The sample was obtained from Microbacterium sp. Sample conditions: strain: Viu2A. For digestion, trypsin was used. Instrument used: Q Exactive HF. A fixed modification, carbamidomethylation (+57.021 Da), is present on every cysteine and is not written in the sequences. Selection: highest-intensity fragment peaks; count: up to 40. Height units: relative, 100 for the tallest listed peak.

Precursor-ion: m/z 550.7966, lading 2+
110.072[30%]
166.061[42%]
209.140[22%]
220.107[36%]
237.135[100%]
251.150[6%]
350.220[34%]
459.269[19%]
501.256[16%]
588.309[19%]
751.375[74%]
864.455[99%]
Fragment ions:
* 110.072 = immonium H
* 209.140 = a2
* 237.135 = b2
* 251.150 = HL internal
* 350.220 = b3
* 459.269 = y5
* 501.256 = y9++
* 588.309 = y6
* 751.375 = y7
* 864.455 = y8
Peptide candidates: {"VHLYEAGVGR": "very strong"}
PTMs: none | Elemental formula: C49H77N15O14 | Monoisotopic mass: 1099.5774 Da | Intensity explained: 84% | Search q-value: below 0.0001 | Observed mass: 1099.579 Da